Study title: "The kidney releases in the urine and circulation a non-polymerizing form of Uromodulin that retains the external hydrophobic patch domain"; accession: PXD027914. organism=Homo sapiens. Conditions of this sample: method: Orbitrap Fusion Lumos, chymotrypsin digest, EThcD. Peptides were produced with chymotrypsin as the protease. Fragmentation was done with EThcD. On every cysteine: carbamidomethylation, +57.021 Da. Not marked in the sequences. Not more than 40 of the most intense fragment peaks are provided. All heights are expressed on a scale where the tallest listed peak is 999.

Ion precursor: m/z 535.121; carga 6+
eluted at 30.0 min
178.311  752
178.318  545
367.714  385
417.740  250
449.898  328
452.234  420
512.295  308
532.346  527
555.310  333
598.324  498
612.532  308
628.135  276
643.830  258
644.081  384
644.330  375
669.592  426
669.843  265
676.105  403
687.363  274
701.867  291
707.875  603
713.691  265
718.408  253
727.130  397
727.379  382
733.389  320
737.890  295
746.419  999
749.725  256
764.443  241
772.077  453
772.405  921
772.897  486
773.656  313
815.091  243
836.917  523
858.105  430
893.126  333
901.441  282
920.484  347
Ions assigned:
| m/z | ion |
|---|---|
| 512.295 | z(12)³⁺ |
| 532.346 | c(5) |
| 555.310 | z(13)³⁺ |
| 598.324 | z(14)³⁺ |
| 707.875 | c(13)²⁺ |
| 718.408 | c(7) |
| 749.725 | z(18)³⁺ |
| 764.443 | z(6) |
| 772.077 | c(20)³⁺ |
| 772.405 | c(20)³⁺ iso1 |
| 815.091 | c(21)³⁺ |
| 836.917 | c(15)²⁺ |
| 858.105 | c(22)³⁺ |
| 901.441 | c(16)²⁺ |
First choice: VSVTKEGLELPEDEEEKKKQEEKKTKF (0.90)
PTMs: none | Calculated monoisotopic mass: 3204.6766 Da | Cleavages seen: 10 of 26 | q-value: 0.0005 | Protein match: Heat shock protein HSP 90-alpha (HSP90AA1, P07900) | Location: 542-568 | Neutral mass: 3204.682 Da | Residues the ladder does not order: V1-K5, E6-G7, L8-E9, L10-D13, K17-Q20, K23-F27